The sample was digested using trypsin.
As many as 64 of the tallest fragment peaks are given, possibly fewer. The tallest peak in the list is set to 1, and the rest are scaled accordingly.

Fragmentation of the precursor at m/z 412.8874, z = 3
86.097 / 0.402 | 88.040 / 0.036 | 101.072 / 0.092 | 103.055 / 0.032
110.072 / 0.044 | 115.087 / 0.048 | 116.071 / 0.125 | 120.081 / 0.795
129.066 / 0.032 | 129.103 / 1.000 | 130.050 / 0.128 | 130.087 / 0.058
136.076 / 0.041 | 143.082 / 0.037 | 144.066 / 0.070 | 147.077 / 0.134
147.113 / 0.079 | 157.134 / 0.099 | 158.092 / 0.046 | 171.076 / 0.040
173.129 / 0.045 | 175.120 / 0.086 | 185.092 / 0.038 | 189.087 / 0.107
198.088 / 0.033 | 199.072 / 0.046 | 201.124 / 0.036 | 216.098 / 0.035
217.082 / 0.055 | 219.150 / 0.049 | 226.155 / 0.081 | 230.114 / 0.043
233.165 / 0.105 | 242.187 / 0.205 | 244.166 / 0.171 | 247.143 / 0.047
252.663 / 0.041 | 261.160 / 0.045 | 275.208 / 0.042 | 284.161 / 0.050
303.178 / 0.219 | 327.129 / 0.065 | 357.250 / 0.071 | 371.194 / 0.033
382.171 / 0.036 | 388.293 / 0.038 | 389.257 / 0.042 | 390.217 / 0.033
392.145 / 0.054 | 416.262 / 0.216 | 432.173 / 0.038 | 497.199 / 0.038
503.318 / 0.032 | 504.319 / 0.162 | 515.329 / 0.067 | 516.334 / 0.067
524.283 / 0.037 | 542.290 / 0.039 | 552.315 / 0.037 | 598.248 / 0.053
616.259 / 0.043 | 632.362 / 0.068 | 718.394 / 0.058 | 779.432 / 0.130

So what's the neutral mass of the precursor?
The m/z less the proton mass (1.00728), all multiplied by 3, is 1235.640 Da.

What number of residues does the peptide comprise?
Length: 11 residues.

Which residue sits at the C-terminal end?
Proline (P)

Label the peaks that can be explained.
86.097 (Imm-L/I) | 88.040 (a1) | 101.072 (Imm-Q) | 116.071 (y1) | 120.081 (Imm-F) | 189.087 (a2) | 199.072 (b2-H2O) | 217.082 (b2) | 244.166 (y2) | 252.663 (y4^2) | 327.129 (b3-H2O) | 357.250 (y3) | 389.257 (int(FLK)) | 432.173 (b4) | 504.319 (y4) | 552.315 (y10-H2O^2) | 616.259 (b6-H2O)

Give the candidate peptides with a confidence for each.
  DTQSTTVFLKP | 99%
Probably co-isolated: KPTQSAAAIFEDIKK (4+), giving 147.113 (y1) | 226.155 (b2) | 275.208 (y2) | 388.293 (y3) | 503.318 (y4) | 632.362 (y5) | 779.432 (y6)